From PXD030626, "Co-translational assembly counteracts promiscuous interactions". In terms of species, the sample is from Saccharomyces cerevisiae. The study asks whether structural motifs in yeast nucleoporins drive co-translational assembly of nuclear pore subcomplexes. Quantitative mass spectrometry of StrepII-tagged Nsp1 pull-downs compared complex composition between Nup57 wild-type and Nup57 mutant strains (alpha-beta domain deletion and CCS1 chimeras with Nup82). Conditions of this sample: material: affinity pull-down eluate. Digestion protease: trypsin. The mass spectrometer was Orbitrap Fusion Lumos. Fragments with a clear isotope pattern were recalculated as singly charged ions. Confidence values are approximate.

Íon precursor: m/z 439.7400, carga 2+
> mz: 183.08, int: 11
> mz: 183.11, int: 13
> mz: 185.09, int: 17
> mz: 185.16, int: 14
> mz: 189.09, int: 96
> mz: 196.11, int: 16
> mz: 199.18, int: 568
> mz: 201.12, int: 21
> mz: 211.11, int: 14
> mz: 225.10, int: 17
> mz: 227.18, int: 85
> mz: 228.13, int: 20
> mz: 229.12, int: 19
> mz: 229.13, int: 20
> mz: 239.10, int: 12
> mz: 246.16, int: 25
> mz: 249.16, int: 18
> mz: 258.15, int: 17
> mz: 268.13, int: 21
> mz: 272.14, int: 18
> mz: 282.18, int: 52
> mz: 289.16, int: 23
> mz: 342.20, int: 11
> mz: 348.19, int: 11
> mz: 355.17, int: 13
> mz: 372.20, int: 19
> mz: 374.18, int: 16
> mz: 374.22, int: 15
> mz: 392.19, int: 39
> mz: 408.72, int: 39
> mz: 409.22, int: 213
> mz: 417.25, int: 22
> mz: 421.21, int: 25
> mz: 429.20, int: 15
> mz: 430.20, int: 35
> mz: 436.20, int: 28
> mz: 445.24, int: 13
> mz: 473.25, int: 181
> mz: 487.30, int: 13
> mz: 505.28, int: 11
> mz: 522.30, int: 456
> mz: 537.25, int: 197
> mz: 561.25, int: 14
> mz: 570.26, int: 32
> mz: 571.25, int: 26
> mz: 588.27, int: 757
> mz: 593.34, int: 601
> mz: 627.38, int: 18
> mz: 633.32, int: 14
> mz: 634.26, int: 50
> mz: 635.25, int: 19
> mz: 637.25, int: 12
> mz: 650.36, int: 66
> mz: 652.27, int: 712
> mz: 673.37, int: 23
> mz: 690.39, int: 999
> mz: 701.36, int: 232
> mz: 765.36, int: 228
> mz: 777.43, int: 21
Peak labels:
mz,ion
246.16,y2
409.22,y3
522.30,y4
593.34,y5
690.39,y6
777.43,y7
189.09,b2
633.32,b6
229.13,y2-NH3
392.19,y3-NH3
505.28,y4-NH3
673.37,y6-NH3
268.13,b3-H2O
258.15,a3
185.09,SP internal
282.18,PAI internal
348.19,AIY internal
445.24,PAIY internal
Peptide: TSPAIYAR [confident]
Share of listed intensity explained: 42%
Cleavages seen: 6 of 7
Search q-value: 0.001
Protein: COPII coat assembly protein SEC16 (SEC16, P48415)
Position in protein: 1886-1893
Organism: Saccharomyces cerevisiae
Observed mass: 877.465 Da